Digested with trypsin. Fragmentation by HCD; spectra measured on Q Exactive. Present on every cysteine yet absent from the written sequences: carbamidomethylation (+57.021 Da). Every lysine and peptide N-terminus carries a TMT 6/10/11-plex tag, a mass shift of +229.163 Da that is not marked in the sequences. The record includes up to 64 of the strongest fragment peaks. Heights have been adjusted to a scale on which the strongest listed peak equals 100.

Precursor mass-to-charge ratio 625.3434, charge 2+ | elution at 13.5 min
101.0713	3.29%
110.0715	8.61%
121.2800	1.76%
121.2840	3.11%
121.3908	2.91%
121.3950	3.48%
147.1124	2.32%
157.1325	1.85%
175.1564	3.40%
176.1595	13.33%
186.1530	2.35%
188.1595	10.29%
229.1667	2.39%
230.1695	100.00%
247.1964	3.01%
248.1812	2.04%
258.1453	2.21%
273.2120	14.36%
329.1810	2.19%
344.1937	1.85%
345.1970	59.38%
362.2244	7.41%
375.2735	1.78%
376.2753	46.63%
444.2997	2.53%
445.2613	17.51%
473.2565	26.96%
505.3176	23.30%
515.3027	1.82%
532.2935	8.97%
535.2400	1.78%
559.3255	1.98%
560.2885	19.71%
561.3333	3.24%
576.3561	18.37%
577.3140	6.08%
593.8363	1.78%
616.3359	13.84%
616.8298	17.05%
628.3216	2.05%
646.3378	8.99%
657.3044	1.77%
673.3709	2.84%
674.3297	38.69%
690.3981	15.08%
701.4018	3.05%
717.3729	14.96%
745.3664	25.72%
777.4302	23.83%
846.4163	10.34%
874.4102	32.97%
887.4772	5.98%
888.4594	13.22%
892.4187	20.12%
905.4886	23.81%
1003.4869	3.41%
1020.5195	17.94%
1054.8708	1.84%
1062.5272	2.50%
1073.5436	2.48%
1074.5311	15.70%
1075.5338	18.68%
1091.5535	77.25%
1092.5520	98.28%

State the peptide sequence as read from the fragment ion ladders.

The 2+ precursor ion, m/z 625.3434, has neutral mass 1248.672 Da.

From a start of water plus a proton (19.018), the y ions read from the C-terminal end:
y1 376.2753: +357.2575 = K(+229.16)
y2 505.3176: +129.0423 = E
y3 576.3561: +71.0385 = A
y4 690.3981: +114.0420 = N
y5 777.4302: +87.0321 = S
y6 905.4886: +128.0584 = Q
End of the y ladder to MH+: 344.19 = D with the terminal +229.16

b series (read from the N-terminus; start 1.007, a proton):
b1 345.1970: +344.1897 = D with the terminal +229.16
b2 473.2565: +128.0595 = Q
b3 560.2885: +87.0320 = S
b4 674.3297: +114.0412 = N
b5 745.3664: +71.0367 = A
b6 874.4102: +129.0438 = E
Interval from the last b ion to the full peptide (MH+ less H2O): 357.26 = K(+229.16)

Peptide matched to the spectrum: DQSNAEK, computed mass 1248.672 Da.

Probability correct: 99%
Peaks accounted for:
ion	m/z
y1	376.2753
y2	505.3176
y3	576.3561
y4	690.3981
y5	777.4302
y6	905.4886
b1	345.1970
b2	473.2565
b3	560.2885
b4	674.3297
b5	745.3664
b6	874.4102
y3-NH3	559.3255
y4-NH3	673.3709
y6-H2O	887.4772
y6-NH3	888.4594
b4-NH3	657.3044
a2	445.2613
a3	532.2935
a4	646.3378
a5	717.3729
a6	846.4163
prec-H2O^2+	616.3359
prec-NH3^2+	616.8298
imm. Q	101.0713
tag ion	230.1695